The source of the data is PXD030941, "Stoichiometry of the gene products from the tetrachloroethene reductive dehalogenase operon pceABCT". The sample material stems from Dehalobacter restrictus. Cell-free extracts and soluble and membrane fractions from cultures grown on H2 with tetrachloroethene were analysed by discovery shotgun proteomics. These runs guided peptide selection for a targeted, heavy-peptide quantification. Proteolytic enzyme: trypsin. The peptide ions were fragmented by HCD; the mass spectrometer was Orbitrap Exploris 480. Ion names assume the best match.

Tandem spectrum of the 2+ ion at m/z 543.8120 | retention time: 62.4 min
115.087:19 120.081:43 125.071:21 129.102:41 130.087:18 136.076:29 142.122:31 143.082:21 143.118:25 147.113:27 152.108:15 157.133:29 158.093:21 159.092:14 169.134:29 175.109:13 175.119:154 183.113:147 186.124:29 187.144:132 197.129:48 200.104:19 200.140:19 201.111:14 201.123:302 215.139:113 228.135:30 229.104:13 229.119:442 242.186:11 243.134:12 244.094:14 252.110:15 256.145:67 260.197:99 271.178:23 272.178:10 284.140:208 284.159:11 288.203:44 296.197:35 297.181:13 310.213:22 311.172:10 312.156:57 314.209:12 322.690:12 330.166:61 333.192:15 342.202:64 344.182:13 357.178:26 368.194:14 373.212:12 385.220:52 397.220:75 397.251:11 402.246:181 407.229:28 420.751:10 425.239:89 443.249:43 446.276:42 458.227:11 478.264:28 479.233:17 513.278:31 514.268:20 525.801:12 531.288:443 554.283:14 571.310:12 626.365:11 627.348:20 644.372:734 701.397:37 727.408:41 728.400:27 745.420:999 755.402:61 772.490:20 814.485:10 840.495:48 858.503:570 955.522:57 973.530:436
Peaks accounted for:
y1 +R: 175.119
y2 +L: 288.203
y3 +N: 402.246
y4 +E: 531.288
y5 +L: 644.372
y5(2+): 322.690
y6 +T: 745.420
y6(2+): 373.212
y7 +L: 858.503
y8 +D: 973.530
b2 +LD: 229.119
b3 +L: 342.202
b4 +T: 443.249
y1-NH3: 158.093
y2-NH3: 271.178
y3-NH3: 385.220
y4-H2O: 513.278
y5-H2O: 626.365
y5-NH3: 627.348
y6-H2O: 727.408
y6-NH3: 728.400
y7-H2O: 840.495
y7-H2O(2+): 420.751
y8-H2O: 955.522
y8-H2O(2+): 478.264
b4-H2O: 425.239
a2: 201.123
a3: 314.209
int LT-CO: 187.144
int LT-H2O: 197.129
int NL-CO: 200.140
int LT: 215.139
int NL: 228.135
int LE: 243.134
int EN: 244.094
int DLT-H2O: 312.156
int DLT: 330.166
int TLE: 344.182
int LEN: 357.178
int TLEN: 458.227
Peptide call: LDLTLENLR, 99%
Monoisotopic mass: 1085.6081 Da
Explained intensity: 79%
Backbone bonds with an ion: 8 of 8
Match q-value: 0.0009
Species: Dehalobacter restrictus
Precursor neutral mass: 1085.609 Da